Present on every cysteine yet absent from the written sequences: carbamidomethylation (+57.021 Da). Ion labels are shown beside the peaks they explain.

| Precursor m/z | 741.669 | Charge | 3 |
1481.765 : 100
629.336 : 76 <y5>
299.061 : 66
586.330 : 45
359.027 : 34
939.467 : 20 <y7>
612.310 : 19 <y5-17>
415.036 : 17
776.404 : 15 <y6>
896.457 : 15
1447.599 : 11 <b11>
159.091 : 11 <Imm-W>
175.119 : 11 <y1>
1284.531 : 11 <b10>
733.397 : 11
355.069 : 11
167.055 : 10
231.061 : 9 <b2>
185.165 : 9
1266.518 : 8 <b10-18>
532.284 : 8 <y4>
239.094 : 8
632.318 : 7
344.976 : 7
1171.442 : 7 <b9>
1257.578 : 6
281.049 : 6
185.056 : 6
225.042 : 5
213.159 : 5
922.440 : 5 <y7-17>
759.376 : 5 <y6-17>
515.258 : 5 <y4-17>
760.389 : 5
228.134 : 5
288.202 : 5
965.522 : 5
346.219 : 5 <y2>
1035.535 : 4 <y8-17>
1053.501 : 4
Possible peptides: {"DDENWLCHTLYFPGEK[+43.0058]R": "fairly confident"}
Calculated monoisotopic mass: 2221.9851 Da | Explained intensity: 37% | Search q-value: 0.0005 | Precursor neutral mass: 2221.985 Da | Residues the ladder does not order: E3-T9, G14-E15

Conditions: The sample was obtained from Pseudomonas aeruginosa BWHPSA046. Target proteins of the cyclophostin/cyclipostin analog inhibitor probe CyC32yne were captured from a total lysate of Pseudomonas aeruginosa PAO1 by click-chemistry activity-based protein profiling. Probe-treated lysate was compared with a DMSO control lysate by label-free proteomics. Experimental condition: strain: PAO1; material: total cell lysate; extract: streptavidin enrichment of desthiobiotin-clicked proteins. Enzyme: trypsin. The mass spectrometer used for acquisition was Q Exactive Plus. Multiply charged fragments may be listed at their singly charged m/z, since the data were charge-deconvoluted.